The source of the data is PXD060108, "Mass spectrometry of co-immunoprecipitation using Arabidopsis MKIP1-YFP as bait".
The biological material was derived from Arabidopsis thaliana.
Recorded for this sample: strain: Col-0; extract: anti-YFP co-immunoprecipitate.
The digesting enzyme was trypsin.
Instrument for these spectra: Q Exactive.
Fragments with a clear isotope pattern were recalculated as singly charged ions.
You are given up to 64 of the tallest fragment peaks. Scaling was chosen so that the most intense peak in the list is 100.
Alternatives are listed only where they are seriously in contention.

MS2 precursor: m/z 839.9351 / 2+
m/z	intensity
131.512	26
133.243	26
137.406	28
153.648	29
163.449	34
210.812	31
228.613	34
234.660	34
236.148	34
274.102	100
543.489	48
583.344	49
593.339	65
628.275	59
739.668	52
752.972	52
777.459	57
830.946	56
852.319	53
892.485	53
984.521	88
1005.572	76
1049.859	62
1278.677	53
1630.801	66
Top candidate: SDAISEALDALAIFSR (prob. 0.90)
Mods: none
Chemical formula: C73H119N19O26
Theoretical neutral mass: 1677.8574 Da
Precursor mass error: -1.0 ppm
Backbone bonds with an ion: 5 of 15
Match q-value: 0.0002
Precursor neutral mass: 1677.856 Da
Order not fixed by the main ion series: S1-A3, I4-A7, A10-L11, A12-R16
Peak labels: 274.102 b3, 593.339 y5, 777.459 y7, 892.485 y8, 1005.572 y9